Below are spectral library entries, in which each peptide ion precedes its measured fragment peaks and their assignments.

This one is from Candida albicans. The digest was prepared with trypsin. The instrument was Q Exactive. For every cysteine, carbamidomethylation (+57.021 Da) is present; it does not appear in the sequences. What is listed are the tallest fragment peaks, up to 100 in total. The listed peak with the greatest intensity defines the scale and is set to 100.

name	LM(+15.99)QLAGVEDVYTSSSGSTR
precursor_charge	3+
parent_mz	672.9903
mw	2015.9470
# m/z (Th),Int.,label
782.362,100,y8+
945.425,98,y9+
681.316,72,y7+
594.283,40,y6+
628.378,39,
729.399,30,b7+
973.461,29,b9+
927.418,27,y9-H2O+
1255.574,27,
1425.689,22,
507.252,21,y5+
389.185,20,b3+
1095.550,20,
573.307,16,b5+
420.220,15,y4+
663.307,13,y7-H2O+
245.077,10,int ED
1524.756,10,
502.270,10,b4+
180.102,10,
764.349,9,y8-H2O+
186.087,9,
175.119,9,y1+
261.128,9,b2+
630.328,9,b6+
1072.541,9,b10+
1829.781,8,
907.459,8,
1900.838,8,
975.516,8,
1008.521,7,
1094.558,7,
227.065,7,int ED-H2O
1026.498,7,
1238.542,7,
1159.524,7,y11+
989.436,6,
401.167,5,int GVED
878.407,5,
457.255,5,
623.327,5,
276.101,5,int M(+15.99)Q
199.181,4,
858.443,4,b8+
564.243,4,
1104.590,4,
746.343,4,
743.402,4,
257.125,4,
813.394,4,
909.457,4,
950.410,4,
237.123,4,int YT-CO
1007.507,4,
227.176,4,
187.107,4,
203.121,4,
265.118,4,int YT
630.395,4,
906.422,4,
435.202,4,
1045.511,4,
712.378,4,
225.123,4,
1141.516,4,y11-H2O+
452.253,4,
1254.600,4,
1270.557,3,y12-H2O+
1119.540,3,
812.917,3,
185.128,3,int LA
305.181,3,
460.224,3,int M(+15.99)QLA
472.204,3,
157.133,3,int LA-CO
696.329,3,
197.128,3,b2-CH4SO+
585.289,3,
204.134,3,
344.145,3,int VED
326.244,3,
645.299,3,
1219.570,3,
247.108,3,int YT-H2O
242.149,3,int QL
417.183,3,
701.400,3,a7+
474.275,3,a4+
260.107,3,
1044.495,3,y10+
1424.700,3,
311.172,3,
313.188,3,int QLA
619.341,3,
738.340,3,
325.188,3,b3-CH4SO+
860.521,3,
363.199,3,y3+
879.398,3,
910.397,3,
How sure: very strong

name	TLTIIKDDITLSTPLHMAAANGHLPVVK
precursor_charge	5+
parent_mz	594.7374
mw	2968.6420
# m/z (Th),Int.,label
1784.171,100,
355.071,47,
1554.864,46,y15+
1344.720,32,y13+
442.304,21,y4+
375.236,21,y7++
215.139,20,b2+
522.305,17,
900.505,16,b8+
1207.667,15,y12+
713.130,14,
686.372,13,
285.009,13,
927.511,13,
299.062,12,
1076.621,12,y11+
799.455,11,
842.472,11,
871.977,10,y17++
1655.905,10,y16+
1957.045,10,y19+
882.486,9,b8-H2O+
276.168,8,
737.390,8,
984.524,8,
550.280,7,int PLHMA
1213.633,7,
1537.843,7,y15-NH3+
1309.679,7,
623.353,7,
1856.031,6,y18+
573.290,6,
239.095,6,
1767.144,6,
872.467,6,
934.551,6,y9+
472.242,5,int IKDD
1005.586,5,y10+
555.386,5,y5+
1800.951,5,
990.535,5,
536.281,5,
207.113,5,
1556.854,4,
757.418,4,
1871.358,4,
244.166,4,
246.182,4,y2+
830.439,4,
1743.934,4,
1077.608,4,
810.528,4,
1013.584,4,b9+
519.294,4,
373.083,4,
720.379,4,
235.108,4,
348.201,4,int PLH
240.134,3,
411.260,3,b4-H2O+
540.274,3,
527.360,3,
635.332,3,
668.366,3,
667.380,3,
298.176,3,b3-H2O+
611.332,3,
739.353,3,
1113.557,3,
586.310,3,
564.290,3,
358.069,3,
851.463,3,
585.326,3,
296.198,3,int PVV
781.441,3,
513.286,3,
723.386,3,
979.039,3,y19++
702.358,3,
651.831,3,
234.124,3,
696.371,3,
1033.050,3,
229.118,3,
820.447,3,
755.401,3,
846.464,3,
1114.576,3,
831.453,3,
2521.075,3,
794.934,3,
955.559,3,
221.085,3,
845.951,3,
624.339,3,
589.312,2,
500.747,2,
1209.684,2,
552.643,2,y16+++
How sure: very strong